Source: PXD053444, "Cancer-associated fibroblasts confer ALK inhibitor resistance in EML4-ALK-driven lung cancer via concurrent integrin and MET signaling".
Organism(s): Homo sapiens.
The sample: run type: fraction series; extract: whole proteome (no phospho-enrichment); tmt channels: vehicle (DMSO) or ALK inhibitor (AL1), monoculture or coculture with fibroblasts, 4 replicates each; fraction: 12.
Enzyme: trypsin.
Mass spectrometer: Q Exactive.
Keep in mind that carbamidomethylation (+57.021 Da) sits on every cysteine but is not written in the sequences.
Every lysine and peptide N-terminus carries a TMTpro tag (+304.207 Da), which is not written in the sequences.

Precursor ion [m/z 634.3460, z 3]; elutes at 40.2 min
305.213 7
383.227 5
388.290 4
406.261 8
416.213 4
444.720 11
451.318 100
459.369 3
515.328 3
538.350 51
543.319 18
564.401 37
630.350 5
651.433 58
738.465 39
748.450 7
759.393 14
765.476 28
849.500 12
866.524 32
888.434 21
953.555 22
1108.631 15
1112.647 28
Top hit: THSEEFTNSLK
Conf.: firm, 99%
Chemical formula: C71[13C]14H135N17[15N]4O27 | Calculated mass: 1900.0187 Da | Precursor error: -1.3 ppm | Matched intensity: 69% | Cleavages seen: 10 of 10 | Species: Homo sapiens | Measured neutral mass: 1900.016 Da | Order taken from the database: none
Ion assignments:
ion	m/z
y1	451.318
y3	651.433
y2	564.401
y5	866.524
y4	765.476
b5	888.434
b2	543.319
b4	759.393
y5-17	849.500
b5^2	444.720
b1	406.261
tag ion	305.213
y4-17	748.450
b3	630.350
internal TNSL	416.213
a2	515.328